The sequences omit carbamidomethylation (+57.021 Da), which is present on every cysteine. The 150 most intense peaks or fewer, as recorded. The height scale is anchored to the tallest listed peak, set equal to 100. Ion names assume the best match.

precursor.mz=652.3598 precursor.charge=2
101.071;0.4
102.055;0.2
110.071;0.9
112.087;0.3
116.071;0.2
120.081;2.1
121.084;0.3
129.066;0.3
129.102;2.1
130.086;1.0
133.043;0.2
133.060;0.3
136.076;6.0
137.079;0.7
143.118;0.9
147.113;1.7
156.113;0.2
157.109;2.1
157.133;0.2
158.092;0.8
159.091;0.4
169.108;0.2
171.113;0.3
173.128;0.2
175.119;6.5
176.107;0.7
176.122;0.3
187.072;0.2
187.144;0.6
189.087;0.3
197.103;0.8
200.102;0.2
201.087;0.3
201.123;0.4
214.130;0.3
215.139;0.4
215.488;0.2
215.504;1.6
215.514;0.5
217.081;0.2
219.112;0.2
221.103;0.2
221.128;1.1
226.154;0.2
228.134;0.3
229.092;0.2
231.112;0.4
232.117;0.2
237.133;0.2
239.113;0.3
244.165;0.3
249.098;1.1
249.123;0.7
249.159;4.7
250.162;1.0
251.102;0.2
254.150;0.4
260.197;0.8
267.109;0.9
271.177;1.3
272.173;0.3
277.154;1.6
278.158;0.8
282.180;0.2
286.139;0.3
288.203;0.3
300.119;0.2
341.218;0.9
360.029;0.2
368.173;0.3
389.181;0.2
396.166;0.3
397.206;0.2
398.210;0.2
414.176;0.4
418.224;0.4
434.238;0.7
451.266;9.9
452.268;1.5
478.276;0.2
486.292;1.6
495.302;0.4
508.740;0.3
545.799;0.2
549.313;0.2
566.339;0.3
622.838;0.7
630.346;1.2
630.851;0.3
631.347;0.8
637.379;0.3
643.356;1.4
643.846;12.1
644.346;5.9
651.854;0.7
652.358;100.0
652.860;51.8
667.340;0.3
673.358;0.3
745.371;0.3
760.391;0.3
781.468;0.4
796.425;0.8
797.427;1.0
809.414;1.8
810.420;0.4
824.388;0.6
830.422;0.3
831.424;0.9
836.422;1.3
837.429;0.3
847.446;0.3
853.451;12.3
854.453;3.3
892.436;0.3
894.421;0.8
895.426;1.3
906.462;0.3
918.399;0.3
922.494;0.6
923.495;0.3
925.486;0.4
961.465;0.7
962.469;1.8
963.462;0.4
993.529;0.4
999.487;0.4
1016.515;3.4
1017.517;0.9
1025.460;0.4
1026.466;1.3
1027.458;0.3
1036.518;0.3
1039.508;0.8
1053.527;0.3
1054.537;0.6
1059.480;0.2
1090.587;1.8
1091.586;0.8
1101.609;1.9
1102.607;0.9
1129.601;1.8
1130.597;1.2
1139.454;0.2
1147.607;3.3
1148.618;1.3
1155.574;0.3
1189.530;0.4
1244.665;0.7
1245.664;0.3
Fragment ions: 175.119 is y(1), 288.203 is y(2), 451.266 is y(3), 667.340 is y(5), 809.414 is y(7), 922.494 is y(8), 993.529 is y(9), 1090.587 is y(10), 545.799 is y(10)²⁺, 1147.607 is y(11), 214.130 is b(2), 495.302 is b(5), 566.339 is b(6), 637.379 is b(7), 853.451 is b(9), 1016.515 is b(10), 1129.601 is b(11), 157.109 is y(1)-H2O, 158.092 is y(1)-NH3, 271.177 is y(2)-NH3, 434.238 is y(3)-NH3, 197.103 is b(2)-NH3, 478.276 is b(5)-NH3, 549.313 is b(6)-NH3, 836.422 is b(9)-NH3, 418.224 is b(9)-H2O²⁺, 999.487 is b(10)-NH3, 1101.609 is a(11), 643.356 is precursor-H2O²⁺, 643.846 is precursor-NH3²⁺, 652.358 is precursor²⁺, 189.087 is int TD-CO, 217.081 is int TD, 249.159 is int YI-CO, 277.154 is int YI, 282.180 is int PAI, 112.087 is Imm-R-NH3, 136.076 is Imm-Y, 137.079 is Imm-Y isotope, 176.122 is y(1) isotope, 250.162 is int YI-CO isotope, 452.268 is y(3) isotope, 644.346 is precursor-NH3²⁺ isotope, 652.860 is precursor²⁺ isotope, 810.420 is y(7) isotope, 837.429 is b(9)-NH3 isotope, 854.453 is b(9) isotope, 923.495 is y(8) isotope, 1017.517 is b(10) isotope, 1091.586 is y(10) isotope, 1102.607 is a(11) isotope, 1130.597 is b(11) isotope, 1148.618 is y(11) isotope
Peptide call: RGPAIAATDYIR
Conf.: 99%
Alternative assignments: n/a
Modified residues: none; Elemental formula: C57H94N18O17; Mass error: +0.5 ppm; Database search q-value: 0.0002; Neutral mass: 1302.705 Da; Residues whose order the peaks leave open: T8-D9

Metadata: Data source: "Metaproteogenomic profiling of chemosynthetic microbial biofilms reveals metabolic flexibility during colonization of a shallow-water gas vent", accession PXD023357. Proteins were subjected to digestion with trypsin.